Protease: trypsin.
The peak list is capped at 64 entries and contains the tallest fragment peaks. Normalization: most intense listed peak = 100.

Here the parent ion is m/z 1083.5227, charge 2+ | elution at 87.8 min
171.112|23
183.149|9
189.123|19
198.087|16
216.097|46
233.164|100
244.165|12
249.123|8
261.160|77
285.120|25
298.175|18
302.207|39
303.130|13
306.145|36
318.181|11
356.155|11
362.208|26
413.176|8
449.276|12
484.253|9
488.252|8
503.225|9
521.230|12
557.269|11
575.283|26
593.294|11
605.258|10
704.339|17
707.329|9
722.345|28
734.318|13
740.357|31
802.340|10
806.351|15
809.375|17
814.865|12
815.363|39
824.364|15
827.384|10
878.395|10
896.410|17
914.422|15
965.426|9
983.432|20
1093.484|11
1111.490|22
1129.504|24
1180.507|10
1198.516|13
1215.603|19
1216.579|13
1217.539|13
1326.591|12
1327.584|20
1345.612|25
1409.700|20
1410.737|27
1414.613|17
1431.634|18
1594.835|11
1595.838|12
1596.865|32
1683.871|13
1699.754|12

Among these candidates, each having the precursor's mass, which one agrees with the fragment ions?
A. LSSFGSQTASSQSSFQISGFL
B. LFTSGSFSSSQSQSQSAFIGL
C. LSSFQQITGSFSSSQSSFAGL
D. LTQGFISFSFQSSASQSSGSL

Chosen: B (LFTSGSFSSSQSQSQSAFIGL). b and y ions that find a matching peak: 1 for A, 11 for B, 1 for C and 0 for D.

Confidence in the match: 99%
Fragment ions: 171.112 [y2-H2O], 189.123 [y2], 198.087 [internal-SQ-H2O], 216.097 [internal-SQ], 233.164 [a2], 249.123 [internal-FT], 261.160 [b2], 285.120 [internal-SSQ-H2O], 302.207 [y3], 303.130 [internal-SSQ], 306.145 [internal-SAF], 318.181 [internal-FIG], 362.208 [b3], 449.276 [y4], 488.252 [b5-H2O], 575.283 [b6-H2O], 593.294 [b6], 722.345 [b7-H2O], 740.357 [b7], 809.375 [b8-H2O], 827.384 [b8], 896.410 [b9-H2O], 914.422 [b9], 983.432 [b10-H2O], 1111.490 [b11-H2O], 1129.504 [b11], 1326.591 [b13-H2O], 1327.584 [b13-NH3], 1414.613 [b14-NH3], 1431.634 [b14], 1699.754 [b17-H2O]